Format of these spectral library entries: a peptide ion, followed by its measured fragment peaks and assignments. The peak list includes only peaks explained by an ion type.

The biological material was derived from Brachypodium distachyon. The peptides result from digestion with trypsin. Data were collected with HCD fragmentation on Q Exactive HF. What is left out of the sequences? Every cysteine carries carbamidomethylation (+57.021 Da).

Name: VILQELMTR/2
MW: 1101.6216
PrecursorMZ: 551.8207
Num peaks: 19
158.091 3 y1-NH3
175.119 15 y1
185.165 100 a2
199.180 7 IL-CO internal
213.160 53 b2
227.176 4 IL internal
242.151 16 LQ internal
259.142 4 y2-NH3
276.168 10 y2
326.244 4 b3
371.191 8 LQE internal
407.208 10 y3
520.291 17 y4
649.334 32 y5
759.380 3 y6-H2O
777.392 40 y6
873.442 3 y7-NH3
890.477 73 y7
1003.555 6 y8
Estimated confidence: 0.99

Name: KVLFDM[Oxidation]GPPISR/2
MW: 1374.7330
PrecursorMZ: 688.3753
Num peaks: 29
120.081 42 imm. F
129.114 22 imm. R
158.092 48 y1-NH3
175.119 87 y1
200.177 14 a2
210.161 25 b2-H2O
211.144 28 b2-NH3
228.170 45 b2
252.133 20 GPP internal
262.151 51 y2
313.258 13 a3
323.244 48 b3-H2O
341.254 54 b3
365.217 14 GPPI internal
569.342 73 y5
574.789 14 y10 2+
603.344 28 b5
626.365 77 y6
656.371 46 parent-CH4SO 2+
709.401 70 y7-CH4SO
773.392 69 y7
824.424 57 y8-CH4SO
888.429 63 y8
971.489 99 y9-CH4SO
1035.499 83 y9
1084.573 100 y10-CH4SO
1148.575 100 y10
1183.636 34 b11-H2O
1247.633 35 y11
Estimated confidence: 0.99

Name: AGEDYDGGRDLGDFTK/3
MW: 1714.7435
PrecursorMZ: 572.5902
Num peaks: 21
112.087 12 imm. R-NH3
116.070 11 y2-NH3 2+
120.081 46 imm. F
129.066 56 b2
129.102 100 y1-H2O
130.087 40 y1-NH3
136.076 69 imm. Y
147.113 73 y1
230.111 9 a3
230.148 10 y2-H2O
248.160 43 y2
258.107 9 b3
302.097 19 GED internal
395.229 29 y3
533.270 38 y10 2+
567.270 11 y5
590.786 26 y11 2+
672.314 34 y12 2+
680.353 8 y6
729.829 45 y13 2+
822.856 25 y15 2+
Estimated confidence: 0.99

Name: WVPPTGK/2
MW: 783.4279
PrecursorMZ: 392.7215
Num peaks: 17
129.102 100 y1-H2O
130.087 28 y1-NH3
147.113 59 y1
159.091 20 imm. W
187.107 3 y2-NH3
204.135 9 y2
250.147 12 y5 2+
258.160 70 a2
286.155 8 b2
296.163 4 PPT internal
305.184 7 y3
353.182 3 PPTG internal
384.221 4 y4-H2O
402.235 31 y4
481.277 11 y5-H2O
499.288 97 y5
598.360 4 y6
Estimated confidence: 0.99

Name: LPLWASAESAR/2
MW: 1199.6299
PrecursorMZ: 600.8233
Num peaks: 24
159.091 40 imm. W
175.119 19 y1
183.149 84 a2
211.144 100 b2
258.122 3 WA internal
272.175 7 LW-CO internal
288.121 2 SAE internal
300.171 7 LW internal
306.219 5 b3-H2O
324.229 17 b3
333.188 9 y3
371.210 3 LWA internal
397.224 21 PLW internal
462.232 5 y4
468.262 14 PLWA internal
482.312 11 a4
510.302 7 b4
533.268 10 y5
544.283 11 y10 2+
620.299 45 y6
691.337 82 y7
860.389 3 y8-NH3
877.416 86 y8
990.498 41 y9
Estimated confidence: 0.99

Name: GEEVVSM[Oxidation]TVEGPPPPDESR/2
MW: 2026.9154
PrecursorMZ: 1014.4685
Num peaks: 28
159.076 8 a2
175.119 9 y1
187.071 36 b2
201.123 7 TV internal
229.118 11 EV internal
235.074 6 SM[Oxidation] internal
262.151 26 y2
288.122 3 a3
316.114 57 b3
387.187 16 a4
391.195 23 y3
397.168 7 b4-H2O
415.183 41 b4
435.189 8 VSM[Oxidation]T internal
486.255 10 a5
514.252 15 b5
603.268 22 y5
700.328 41 y6
797.381 49 y7
831.348 9 b8-H2O
849.362 9 b8
894.432 96 y8
951.453 100 y9
1080.496 63 y10
1179.560 26 y11
1280.612 21 y12
1427.644 8 y13
1514.677 22 y14
Estimated confidence: 0.99